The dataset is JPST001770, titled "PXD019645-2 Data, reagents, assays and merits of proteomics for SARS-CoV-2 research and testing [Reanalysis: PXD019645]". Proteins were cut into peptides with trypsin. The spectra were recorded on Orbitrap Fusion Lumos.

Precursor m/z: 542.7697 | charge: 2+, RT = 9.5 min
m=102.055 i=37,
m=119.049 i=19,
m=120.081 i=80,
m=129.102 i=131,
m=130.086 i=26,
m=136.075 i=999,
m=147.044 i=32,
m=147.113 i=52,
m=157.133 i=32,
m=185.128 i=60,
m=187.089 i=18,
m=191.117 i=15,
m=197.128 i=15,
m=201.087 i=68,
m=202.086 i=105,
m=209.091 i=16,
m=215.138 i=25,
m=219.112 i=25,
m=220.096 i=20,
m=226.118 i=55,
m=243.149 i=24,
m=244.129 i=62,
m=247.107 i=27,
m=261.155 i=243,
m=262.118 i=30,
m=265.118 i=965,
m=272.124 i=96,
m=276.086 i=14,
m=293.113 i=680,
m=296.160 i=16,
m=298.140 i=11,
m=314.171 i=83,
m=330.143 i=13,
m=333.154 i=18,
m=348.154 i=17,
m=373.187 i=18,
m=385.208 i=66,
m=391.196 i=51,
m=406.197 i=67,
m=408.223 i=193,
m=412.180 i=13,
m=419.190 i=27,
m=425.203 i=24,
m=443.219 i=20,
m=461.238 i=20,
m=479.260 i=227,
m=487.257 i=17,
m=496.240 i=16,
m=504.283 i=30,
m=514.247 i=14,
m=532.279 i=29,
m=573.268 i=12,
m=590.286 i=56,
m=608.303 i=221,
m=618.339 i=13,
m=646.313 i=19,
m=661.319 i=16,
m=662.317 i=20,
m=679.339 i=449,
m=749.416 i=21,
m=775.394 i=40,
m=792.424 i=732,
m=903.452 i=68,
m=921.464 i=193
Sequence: YELAEAFNK - 99%
PTMs: none | Theoretical neutral mass: 1083.5237 Da | Mass error: +1.1 ppm | Measured neutral mass: 1083.525 Da | Order not fixed by the main ion series: none
Fragment annotation:
147.113,y(1)
261.155,y(2)
408.223,y(3)
479.260,y(4)
608.303,y(5)
679.339,y(6)
792.424,y(7)
921.464,y(8)
461.238,y(8)^2
293.113,b(2)
406.197,b(3)
129.102,y(1)-18
130.086,y(1)-17
244.129,y(2)-17
391.196,y(3)-17
590.286,y(5)-18
662.317,y(6)-17
775.394,y(7)-17
903.452,y(8)-18
265.118,a(2)
157.133,LA-28 internal
185.128,LA internal
191.117,AF-28 internal
201.087,AE internal
219.112,AF internal
262.118,FN internal
272.124,AEA internal
296.160,ELA-18 internal
314.171,ELA internal
330.143,EAF-18 internal
333.154,AFN internal
348.154,EAF internal
385.208,LAEA internal
419.190,AEAF internal
102.055,imm E
120.081,imm F
136.075,imm Y